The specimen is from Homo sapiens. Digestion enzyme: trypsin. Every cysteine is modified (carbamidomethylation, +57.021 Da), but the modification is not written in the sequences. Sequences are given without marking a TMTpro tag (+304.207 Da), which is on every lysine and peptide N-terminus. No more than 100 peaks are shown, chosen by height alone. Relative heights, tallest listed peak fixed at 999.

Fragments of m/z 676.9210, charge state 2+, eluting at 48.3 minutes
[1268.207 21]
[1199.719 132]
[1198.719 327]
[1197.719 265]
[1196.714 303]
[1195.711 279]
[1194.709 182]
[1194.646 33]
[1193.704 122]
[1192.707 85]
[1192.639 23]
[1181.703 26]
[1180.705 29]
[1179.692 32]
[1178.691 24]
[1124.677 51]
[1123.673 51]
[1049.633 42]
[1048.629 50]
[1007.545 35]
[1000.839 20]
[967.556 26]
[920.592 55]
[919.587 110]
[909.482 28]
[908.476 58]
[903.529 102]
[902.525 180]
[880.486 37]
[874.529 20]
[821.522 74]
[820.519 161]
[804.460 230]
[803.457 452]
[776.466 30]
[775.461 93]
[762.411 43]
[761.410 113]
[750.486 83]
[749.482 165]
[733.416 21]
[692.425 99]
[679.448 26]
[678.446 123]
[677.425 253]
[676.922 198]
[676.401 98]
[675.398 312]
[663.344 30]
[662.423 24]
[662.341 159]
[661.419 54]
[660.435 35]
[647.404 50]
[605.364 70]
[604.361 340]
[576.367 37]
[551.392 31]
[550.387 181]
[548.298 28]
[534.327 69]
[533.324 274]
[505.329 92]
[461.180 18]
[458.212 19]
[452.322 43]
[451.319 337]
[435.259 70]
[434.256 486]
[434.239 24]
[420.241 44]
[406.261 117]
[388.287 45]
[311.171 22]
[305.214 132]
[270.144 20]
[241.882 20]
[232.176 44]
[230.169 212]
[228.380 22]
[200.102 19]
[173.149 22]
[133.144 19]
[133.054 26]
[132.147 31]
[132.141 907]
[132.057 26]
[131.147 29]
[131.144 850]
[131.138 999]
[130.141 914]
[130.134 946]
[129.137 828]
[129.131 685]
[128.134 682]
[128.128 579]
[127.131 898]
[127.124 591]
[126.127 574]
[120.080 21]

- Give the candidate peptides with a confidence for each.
  EVAAQVK
Match confidence: probable

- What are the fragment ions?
  451.319 = y1, 550.387 = y2, 749.482 = y4, 820.519 = y5, 919.587 = y6, 434.256 = b1, 533.324 = b2, 604.361 = b3, 803.457 = b5, 902.525 = b6, 660.435 = y3-H2O, 661.419 = y3-NH3, 406.261 = a1, 505.329 = a2, 576.367 = a3, 775.461 = a5, 874.529 = a6, 676.922 = parent 2+, 200.102 = internal AQ, 305.214 = tag ion, 126.127 = tag reporter, 127.124 = tag reporter, 127.131 = tag reporter, 128.128 = tag reporter, 128.134 = tag reporter, 129.131 = tag reporter, 129.137 = tag reporter, 130.134 = tag reporter, 130.141 = tag reporter, 131.138 = tag reporter, 131.144 = tag reporter, 131.147 = tag reporter, 132.141 = tag reporter, 132.147 = tag reporter, 133.144 = tag reporter, 435.259 = b1 13C, 452.322 = y1 13C, 534.327 = b2 13C, 551.392 = y2 13C, 605.364 = b3 13C, 662.423 = y3-NH3 13C, 677.425 = parent 2+ 13C, 750.486 = y4 13C, 776.466 = a5 13C, 804.460 = b5 13C, 821.522 = y5 13C, 903.529 = b6 13C, 920.592 = y6 13C

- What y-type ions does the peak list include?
  y1, y2, y4, y5 and y6.